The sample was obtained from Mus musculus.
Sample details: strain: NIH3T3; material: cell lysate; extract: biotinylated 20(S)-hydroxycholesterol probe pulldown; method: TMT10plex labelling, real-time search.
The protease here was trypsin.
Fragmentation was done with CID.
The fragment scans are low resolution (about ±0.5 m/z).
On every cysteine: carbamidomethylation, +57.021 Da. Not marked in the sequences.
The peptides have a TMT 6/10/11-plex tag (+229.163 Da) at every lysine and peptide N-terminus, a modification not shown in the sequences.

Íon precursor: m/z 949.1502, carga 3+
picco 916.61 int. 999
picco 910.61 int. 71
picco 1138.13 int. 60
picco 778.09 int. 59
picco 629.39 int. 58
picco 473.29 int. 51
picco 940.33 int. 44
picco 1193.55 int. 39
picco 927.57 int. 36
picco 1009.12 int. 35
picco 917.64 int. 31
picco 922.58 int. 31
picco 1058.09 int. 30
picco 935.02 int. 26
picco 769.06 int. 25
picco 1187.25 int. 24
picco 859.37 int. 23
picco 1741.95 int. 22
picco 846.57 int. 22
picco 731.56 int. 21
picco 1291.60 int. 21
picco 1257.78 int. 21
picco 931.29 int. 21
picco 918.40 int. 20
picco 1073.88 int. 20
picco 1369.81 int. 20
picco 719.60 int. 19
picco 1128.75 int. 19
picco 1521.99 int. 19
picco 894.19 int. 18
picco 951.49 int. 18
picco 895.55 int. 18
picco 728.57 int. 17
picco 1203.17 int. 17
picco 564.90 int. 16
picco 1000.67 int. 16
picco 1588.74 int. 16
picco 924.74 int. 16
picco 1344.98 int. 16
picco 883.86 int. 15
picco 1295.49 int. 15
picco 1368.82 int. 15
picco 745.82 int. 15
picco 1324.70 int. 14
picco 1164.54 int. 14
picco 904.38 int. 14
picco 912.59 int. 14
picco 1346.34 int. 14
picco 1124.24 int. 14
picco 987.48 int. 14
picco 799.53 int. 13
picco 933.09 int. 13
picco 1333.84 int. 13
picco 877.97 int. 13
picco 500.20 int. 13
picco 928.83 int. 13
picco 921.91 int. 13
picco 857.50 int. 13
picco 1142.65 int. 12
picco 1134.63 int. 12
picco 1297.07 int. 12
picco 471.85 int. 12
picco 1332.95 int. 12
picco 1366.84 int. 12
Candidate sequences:
* LLKEGEEPTVYS[+79.9663]DDEEPK: 0.85
* LLKEGEEPT[+79.9663]VYSDDEEPK: 0.10
PTMs: phosphorylation on S12
Chemical formula: C114[13C]12H201N23[15N]3O45P
Theoretical neutral mass: 2844.4290 Da
Precursor mass error: -0.1 ppm
Explained intensity: 60%
Bond coverage: 5 of 17
Protein match: Membrane-associated progesterone receptor component 1 (Pgrmc1, O55022)
Taxon: Mus musculus
Neutral mass: 2844.429 Da
Residues whose order the peaks leave open: L1-E7, P8-V10, Y11-D13, P17-K18
Matched peaks, taking the likeliest candidate: 473.29 (y(2)), 731.56 (y(4)), 846.57 (y(5)), 1291.60 (y(8)), 1257.78 (b(7)), 629.39 (b(7)^2), 778.09 (b(10)^2), 1058.09 (b(14)^2), 1193.55 (y(8)-98), 769.06 (b(10)-18^2), 1009.12 (b(14)-98^2), 1138.13 (b(16)-98^2), 916.61 (parent-98^3)